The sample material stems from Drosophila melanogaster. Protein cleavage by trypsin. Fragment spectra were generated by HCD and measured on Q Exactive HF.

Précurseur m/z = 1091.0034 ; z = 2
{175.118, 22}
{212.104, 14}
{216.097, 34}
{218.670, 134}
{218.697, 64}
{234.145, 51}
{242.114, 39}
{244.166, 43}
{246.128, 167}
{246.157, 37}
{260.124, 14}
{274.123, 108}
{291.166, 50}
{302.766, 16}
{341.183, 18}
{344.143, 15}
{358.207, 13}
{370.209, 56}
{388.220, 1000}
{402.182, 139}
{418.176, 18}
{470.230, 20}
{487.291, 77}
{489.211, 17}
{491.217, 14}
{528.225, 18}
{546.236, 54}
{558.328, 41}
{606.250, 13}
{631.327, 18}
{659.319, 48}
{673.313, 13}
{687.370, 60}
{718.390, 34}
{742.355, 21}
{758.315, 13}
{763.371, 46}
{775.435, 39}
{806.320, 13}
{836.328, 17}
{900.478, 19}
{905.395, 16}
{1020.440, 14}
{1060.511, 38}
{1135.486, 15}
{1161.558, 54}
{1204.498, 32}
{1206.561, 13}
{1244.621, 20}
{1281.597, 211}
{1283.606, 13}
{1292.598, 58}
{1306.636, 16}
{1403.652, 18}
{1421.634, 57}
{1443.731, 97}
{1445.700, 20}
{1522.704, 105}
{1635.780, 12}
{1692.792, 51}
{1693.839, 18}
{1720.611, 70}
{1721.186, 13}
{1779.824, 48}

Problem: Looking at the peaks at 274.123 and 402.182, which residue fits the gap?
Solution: The separation is 128.059, consistent with glutamine (Q) at residue mass 128.059.

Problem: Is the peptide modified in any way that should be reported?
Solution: Yes. Modification entry: carbamidomethylation on C1 and carbamidomethylation on C11.

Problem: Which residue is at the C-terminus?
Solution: K = lysine.

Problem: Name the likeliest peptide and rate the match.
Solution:
#1 C(+57.02)LQSGITEMTC(+57.02)NVEAVPGSK - very strong

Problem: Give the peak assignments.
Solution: 234.145 is y2 | 291.166 is y3 | 388.220 is y4 | 487.291 is y5 | 558.328 is y6 | 687.370 is y7 | 900.478 is y9 | 1060.511 is y10 | 1161.558 is y11 | 1292.598 is y12 | 1421.634 is y13 | 1522.704 is y14 | 1635.780 is y15 | 1692.792 is y16 | 1779.824 is y17 | 274.123 is b2 | 402.182 is b3 | 489.211 is b4 | 546.236 is b5 | 659.319 is b6 | 1020.440 is b9 | 370.209 is y4-H2O | 1403.652 is y13-H2O | 528.225 is b5-H2O | 742.355 is b7-H2O | 246.128 is a2 | 631.327 is a6 | 216.097 is int(QS) | 242.114 is int(PGS) | 341.183 is int(VPGS)